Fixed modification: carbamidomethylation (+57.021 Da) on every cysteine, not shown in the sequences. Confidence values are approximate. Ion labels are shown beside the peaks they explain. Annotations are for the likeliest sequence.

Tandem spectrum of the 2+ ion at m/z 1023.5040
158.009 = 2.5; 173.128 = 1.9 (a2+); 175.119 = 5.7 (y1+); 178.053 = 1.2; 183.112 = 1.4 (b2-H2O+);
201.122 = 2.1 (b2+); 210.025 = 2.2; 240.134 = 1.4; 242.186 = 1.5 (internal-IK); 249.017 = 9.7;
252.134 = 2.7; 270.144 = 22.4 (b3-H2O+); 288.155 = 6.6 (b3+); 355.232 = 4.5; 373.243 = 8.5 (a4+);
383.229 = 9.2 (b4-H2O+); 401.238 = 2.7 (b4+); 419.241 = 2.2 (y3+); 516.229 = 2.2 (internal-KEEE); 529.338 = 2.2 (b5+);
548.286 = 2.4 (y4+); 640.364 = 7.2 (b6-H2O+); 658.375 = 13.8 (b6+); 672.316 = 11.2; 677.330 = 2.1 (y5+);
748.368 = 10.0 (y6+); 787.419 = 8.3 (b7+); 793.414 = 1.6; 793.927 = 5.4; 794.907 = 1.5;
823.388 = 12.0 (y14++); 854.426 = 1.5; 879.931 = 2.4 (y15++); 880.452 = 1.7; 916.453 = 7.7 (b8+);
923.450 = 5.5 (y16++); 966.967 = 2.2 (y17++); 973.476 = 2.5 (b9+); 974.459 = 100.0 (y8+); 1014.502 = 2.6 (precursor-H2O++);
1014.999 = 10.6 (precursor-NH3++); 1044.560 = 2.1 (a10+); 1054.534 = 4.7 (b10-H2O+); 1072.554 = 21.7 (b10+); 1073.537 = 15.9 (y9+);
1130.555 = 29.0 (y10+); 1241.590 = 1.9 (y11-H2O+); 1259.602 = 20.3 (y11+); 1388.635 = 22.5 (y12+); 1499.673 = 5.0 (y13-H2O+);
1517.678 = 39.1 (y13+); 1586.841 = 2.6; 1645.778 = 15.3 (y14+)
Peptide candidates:
  LSSIKEEEGVPEAEEMIR	99%
Modified residues: none | Calculated mass: 2044.9987 Da | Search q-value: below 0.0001 | From protein: Probable dna-binding stress protein (PA0962, Q9I4Z7) | Location: 87-104 | Taxon: Pseudomonas aeruginosa | Precursor neutral mass: 2044.993 Da | Residues whose order the peaks leave open: P11-E12, M16-I17

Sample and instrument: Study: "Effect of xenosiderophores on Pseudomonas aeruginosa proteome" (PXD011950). Sample species: Pseudomonas aeruginosa PAO1. Cells lysed by sonication; protein precipitated with ammonium acetate in methanol, reduced, alkylated and digested with trypsin; nanoLC-MS/MS on an EASY-nLC 1000 with a Q Exactive Plus, label-free shotgun proteomics. Experimental condition: strain: PAO1; material: cell lysate; medium: iron-starvation medium. Digested with trypsin.